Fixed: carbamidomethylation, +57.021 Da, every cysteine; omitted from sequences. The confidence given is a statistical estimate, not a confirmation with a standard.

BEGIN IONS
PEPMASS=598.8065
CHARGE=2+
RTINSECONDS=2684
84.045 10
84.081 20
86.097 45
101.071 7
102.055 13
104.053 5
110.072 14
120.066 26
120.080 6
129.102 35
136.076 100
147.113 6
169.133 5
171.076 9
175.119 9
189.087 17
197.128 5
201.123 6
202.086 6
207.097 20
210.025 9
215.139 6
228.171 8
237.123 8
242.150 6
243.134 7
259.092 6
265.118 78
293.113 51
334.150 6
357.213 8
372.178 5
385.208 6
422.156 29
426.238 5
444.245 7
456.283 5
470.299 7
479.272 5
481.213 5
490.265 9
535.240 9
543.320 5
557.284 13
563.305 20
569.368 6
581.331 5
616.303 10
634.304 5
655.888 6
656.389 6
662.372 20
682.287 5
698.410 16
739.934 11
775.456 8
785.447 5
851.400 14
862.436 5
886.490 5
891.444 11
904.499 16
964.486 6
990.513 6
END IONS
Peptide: YEEIVKEVST
Confidence: 99%
PTMs: none
Chemical formula: C53H85N11O20
Calculated monoisotopic mass: 1195.5972 Da
Bond coverage: 7 of 9
Neutral mass: 1195.598 Da
Ion assignments: {"immonium Y": 136.08, "a2": 265.12, "b2": 293.11, "immonium L/I": 86.10, "b3": 422.16, "y1": 120.07, "immonium K-NH3": 84.08, "y2": 207.10, "y6": 662.37, "y5": 563.31, "y2-H2O": 189.09, "y8": 904.50, "y1-H2O": 102.06, "b7": 891.44, "b5-H2O": 616.30, "immonium E-H2O": 84.05, "b4": 535.24, "y7": 775.46, "internal VKE": 357.21, "internal VK": 228.17, "internal EI": 243.13, "internal EIVK": 470.30, "internal KEVS": 444.25, "b8": 990.51, "internal EE": 259.09, "internal EI-CO": 215.14, "internal VKEV": 456.28, "y8-H2O": 886.49, "b5": 634.30, "internal EEI": 372.18}

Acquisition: Sample species: Homo sapiens. Recorded for this sample: material: lung tissue; clinical group: lung adenocarcinoma tumor; method: nanoLC-MS/MS, Q Exactive Plus, data-dependent, label-free. Fragmentation type: HCD.